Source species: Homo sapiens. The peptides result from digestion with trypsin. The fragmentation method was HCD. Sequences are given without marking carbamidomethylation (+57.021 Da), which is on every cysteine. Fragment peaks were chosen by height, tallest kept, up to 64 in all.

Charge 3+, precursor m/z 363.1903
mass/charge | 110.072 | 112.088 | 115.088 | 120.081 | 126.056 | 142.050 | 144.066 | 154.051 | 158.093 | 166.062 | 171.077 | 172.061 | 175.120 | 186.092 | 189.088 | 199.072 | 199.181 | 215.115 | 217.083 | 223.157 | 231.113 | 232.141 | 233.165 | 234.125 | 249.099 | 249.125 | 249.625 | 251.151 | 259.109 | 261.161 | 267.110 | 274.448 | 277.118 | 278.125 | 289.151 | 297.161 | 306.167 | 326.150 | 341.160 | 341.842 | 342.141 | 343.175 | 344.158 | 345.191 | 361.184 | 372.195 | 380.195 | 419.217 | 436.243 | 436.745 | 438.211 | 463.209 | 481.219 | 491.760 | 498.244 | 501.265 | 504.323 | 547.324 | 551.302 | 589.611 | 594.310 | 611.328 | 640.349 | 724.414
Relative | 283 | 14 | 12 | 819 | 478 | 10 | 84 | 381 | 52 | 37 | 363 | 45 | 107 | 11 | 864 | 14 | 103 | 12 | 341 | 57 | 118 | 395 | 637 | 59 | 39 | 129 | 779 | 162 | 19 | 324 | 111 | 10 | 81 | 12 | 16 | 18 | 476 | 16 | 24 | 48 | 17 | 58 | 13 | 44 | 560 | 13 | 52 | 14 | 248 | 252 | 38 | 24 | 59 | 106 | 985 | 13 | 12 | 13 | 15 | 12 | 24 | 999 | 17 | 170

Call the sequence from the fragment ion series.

Precursor m/z 363.1903, charge 3+, neutral mass 1086.549 Da.

y series, C-terminal residue first, counted from water plus a proton (19.018):
y1 175.120: +156.102 = R
y2 232.141: +57.021 = G
y3 361.184: +129.043 = E
y4 498.244: +137.060 = H
y5 611.328: +113.084 = L/I
y6 724.414: +113.086 = L/I
Going from the last y ion to the whole peptide (MH+): 363.14 = a stretch that the mass alone does not identify

From these steps alone: [gap 363.14]LLHEGR. L is written for L/I.

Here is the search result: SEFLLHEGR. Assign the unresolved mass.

363.14 = SEF (calculated 363.143)
Peptide mass: 1086.546 Da (calculated).

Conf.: high
Assignments:
110.072	imm H
112.088	imm R-NH3
120.081	imm F
158.093	y1-NH3
175.120	y1
189.088	a2
199.072	b2-H2O
215.115	y2-NH3
217.083	b2
223.157	internal LH-CO
232.141	y2
233.165	internal FL-CO
249.099	internal HE-H2O
249.125	internal EF-CO
249.625	y4²⁺
251.151	internal LH
259.109	internal EF-H2O
261.161	internal FL
267.110	internal HE
277.118	internal EF
297.161	y5-H2O²⁺
306.167	y5²⁺
343.175	y3-H2O
344.158	y3-NH3
361.184	y3
380.195	internal LHE
436.243	y7²⁺
436.745	y7²⁺ M+1
481.219	y4-NH3
491.760	y8-H2O²⁺
498.244	y4
611.328	y5
724.414	y6